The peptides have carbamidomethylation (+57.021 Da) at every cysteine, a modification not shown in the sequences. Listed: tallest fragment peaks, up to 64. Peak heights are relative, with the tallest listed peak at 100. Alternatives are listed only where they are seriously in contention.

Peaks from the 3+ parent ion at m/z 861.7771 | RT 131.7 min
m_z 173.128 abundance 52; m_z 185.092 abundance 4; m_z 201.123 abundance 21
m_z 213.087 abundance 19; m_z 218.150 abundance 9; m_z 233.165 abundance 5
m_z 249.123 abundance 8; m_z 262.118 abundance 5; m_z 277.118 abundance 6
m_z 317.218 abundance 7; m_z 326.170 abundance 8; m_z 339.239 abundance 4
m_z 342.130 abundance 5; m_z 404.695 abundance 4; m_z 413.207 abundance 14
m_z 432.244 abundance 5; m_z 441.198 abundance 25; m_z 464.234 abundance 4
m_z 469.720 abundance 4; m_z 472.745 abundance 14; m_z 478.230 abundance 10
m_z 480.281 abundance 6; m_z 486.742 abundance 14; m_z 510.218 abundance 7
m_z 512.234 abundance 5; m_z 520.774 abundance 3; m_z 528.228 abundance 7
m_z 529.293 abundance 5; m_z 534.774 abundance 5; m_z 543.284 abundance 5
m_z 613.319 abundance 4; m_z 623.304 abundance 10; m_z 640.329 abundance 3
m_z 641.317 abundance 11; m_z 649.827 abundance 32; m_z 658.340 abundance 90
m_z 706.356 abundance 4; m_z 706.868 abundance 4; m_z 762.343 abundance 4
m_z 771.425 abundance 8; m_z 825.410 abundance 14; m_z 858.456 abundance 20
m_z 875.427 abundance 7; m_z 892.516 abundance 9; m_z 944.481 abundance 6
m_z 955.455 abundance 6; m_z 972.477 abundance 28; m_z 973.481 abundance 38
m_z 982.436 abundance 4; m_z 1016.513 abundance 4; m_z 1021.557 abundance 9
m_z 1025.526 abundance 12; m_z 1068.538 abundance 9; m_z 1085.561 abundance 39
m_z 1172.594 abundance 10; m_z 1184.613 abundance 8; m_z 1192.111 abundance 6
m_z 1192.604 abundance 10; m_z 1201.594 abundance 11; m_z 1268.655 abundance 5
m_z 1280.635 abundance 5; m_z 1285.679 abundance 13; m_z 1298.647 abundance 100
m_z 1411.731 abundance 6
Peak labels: 218.150 is y2 +AK, 317.218 is y3 +V, 432.244 is y4 +D, 658.340 is y6 +PE, 771.425 is y7 +I, 858.456 is y8 +S, 973.481 is y9 +D, 1201.594 is y11 +DL, 1298.647 is y12 +P, 649.827 is y12²⁺, 1411.731 is y13 +L, 1192.111 is y21²⁺, 201.123 is b2 +TV, 1025.526 is b9, 1172.594 is b10 +F, 1285.679 is b11 +L, 640.329 is y6-H2O, 641.317 is y6-NH3, 1280.635 is y12-H2O, 1268.655 is b11-NH3, 173.128 is a2, 185.092 is internal PD-CO, 213.087 is internal PD, 262.118 is internal NF, 326.170 is internal LPD, 339.239 is internal PLK, 342.130 is internal PED, 441.198 is internal PDLD, 512.234 is internal PEDVA, 528.228 is internal PDLDS, 1192.604 is y21²⁺ iso1
Candidates: {"TVPLKEENNFLPDLDSIPEDVAK": 0.99}
Monoisotopic mass: 2582.3116 Da
Error: -0.8 ppm
Explained intensity: 66%
Backbone bonds with an ion: 12 of 22
Protein match: LL-diaminopimelate aminotransferase (dapL, O66630)
Cleavage: one end was not made by the enzyme

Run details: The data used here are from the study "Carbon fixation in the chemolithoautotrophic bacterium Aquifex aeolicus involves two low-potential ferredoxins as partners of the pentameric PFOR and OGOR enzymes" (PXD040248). Source organism: Aquifex aeolicus. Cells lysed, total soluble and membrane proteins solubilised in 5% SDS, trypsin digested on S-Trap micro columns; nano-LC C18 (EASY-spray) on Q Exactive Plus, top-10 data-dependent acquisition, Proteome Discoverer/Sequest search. Proteins were digested with trypsin. Fragmentation type: HCD.